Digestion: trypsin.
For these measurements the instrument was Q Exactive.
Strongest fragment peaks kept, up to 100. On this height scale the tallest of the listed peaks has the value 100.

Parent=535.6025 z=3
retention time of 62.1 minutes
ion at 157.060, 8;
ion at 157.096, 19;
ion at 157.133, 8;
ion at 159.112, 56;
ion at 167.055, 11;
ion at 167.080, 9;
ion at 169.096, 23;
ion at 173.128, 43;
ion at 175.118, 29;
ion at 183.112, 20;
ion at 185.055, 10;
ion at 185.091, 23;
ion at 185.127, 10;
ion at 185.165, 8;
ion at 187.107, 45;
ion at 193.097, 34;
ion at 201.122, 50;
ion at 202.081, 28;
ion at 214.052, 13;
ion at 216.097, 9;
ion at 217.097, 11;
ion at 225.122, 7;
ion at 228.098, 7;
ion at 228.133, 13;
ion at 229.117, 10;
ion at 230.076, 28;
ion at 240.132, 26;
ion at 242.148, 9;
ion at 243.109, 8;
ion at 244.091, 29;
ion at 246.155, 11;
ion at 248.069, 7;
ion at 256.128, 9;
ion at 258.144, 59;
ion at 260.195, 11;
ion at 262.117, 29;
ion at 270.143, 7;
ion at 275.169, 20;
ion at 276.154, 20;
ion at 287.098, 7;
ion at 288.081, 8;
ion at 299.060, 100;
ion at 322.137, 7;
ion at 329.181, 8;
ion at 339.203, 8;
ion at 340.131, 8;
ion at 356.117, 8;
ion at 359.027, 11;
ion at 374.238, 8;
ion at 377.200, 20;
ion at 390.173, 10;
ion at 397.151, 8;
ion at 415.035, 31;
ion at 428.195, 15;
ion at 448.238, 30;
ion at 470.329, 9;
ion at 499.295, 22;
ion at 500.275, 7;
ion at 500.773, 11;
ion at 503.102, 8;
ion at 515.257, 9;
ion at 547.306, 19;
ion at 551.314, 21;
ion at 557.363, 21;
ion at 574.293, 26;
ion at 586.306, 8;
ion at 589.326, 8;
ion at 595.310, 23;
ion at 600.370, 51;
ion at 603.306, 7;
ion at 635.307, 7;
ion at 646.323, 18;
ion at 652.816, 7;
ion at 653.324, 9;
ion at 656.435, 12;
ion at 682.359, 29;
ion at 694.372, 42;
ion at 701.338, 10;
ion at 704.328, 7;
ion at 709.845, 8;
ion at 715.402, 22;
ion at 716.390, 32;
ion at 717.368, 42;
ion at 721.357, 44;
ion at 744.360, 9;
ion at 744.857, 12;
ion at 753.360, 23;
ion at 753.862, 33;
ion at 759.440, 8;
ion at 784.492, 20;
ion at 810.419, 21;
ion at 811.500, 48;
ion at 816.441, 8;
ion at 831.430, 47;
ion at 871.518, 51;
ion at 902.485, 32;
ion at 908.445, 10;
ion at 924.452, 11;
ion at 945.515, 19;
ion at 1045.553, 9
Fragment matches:
276.154  y2
377.200  y3
448.238  y4
547.306  y5
694.372  y6
831.430  y7
1045.553  y9
595.310  y11^2
652.816  y12^2
709.845  y13^2
753.360  y14^2
187.107  b2
258.144  y2-H2O
586.306  y11-H2O^2
701.338  y13-NH3^2
744.360  y14-H2O^2
169.096  b2-H2O
159.112  a2
287.098  int(NDG)
744.857  y14-H2O^2 M+1
753.862  y14^2 M+1
Call: VSNDGSTLHFVATEK - 0.99
Mods: none; Molecular formula: C69H109N19O25; Backbone bonds with an ion: 11 of 14; Neutral mass: 1603.786 Da; Residues the ladder does not order: G5-S6, T7-L8, E14-K15